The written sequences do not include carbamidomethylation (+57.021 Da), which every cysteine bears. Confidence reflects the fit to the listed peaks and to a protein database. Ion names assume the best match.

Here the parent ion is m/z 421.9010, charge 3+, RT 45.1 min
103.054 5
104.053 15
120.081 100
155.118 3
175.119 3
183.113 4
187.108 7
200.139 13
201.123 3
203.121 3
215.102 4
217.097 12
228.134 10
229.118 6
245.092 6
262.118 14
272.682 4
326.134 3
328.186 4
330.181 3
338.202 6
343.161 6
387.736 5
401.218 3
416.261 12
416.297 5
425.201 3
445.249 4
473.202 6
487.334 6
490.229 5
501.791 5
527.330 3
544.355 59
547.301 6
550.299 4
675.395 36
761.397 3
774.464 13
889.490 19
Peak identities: 416.30 = y3 +LRK, 487.33 = y4 +A, 544.36 = y5 +G, 272.68 = y5²⁺, 675.40 = y6 +M, 338.20 = y6²⁺, 774.46 = y7 +V, 387.74 = y7²⁺, 889.49 = y8 +D, 445.25 = y8²⁺, 501.79 = y9²⁺ +L, 262.12 = b2 +FN, 490.23 = b4 +LD, 200.14 = y3-NH3²⁺, 527.33 = y5-NH3, 245.09 = b2-NH3, 473.20 = b4-NH3, 187.11 = int DV-CO, 201.12 = int LD-CO, 215.10 = int DV, 228.13 = int NL, 229.12 = int LD, 328.19 = int LDV, 343.16 = int NLD, 104.05 = M immonium, 120.08 = F immonium
Peptide: FNLDVMGALRK (confident)
Modifications: none
Elemental formula: C56H94N16O15S
Calculated mass: 1262.6805 Da
Error: +0.5 ppm
Bonds covered: 7 of 10
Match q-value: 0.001
Source protein: Integrin alpha-7 (ITGA7, Q13683)
Protein positions: 34-44

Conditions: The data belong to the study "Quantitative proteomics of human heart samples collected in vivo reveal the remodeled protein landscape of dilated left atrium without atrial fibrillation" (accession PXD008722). Organism(s): Homo sapiens. Sample details: material: right atrium biopsy; clinical group: mitral valve regurgitation; fraction: 6. Protease: trypsin. The spectra come from Q Exactive, and fragmentation was by HCD.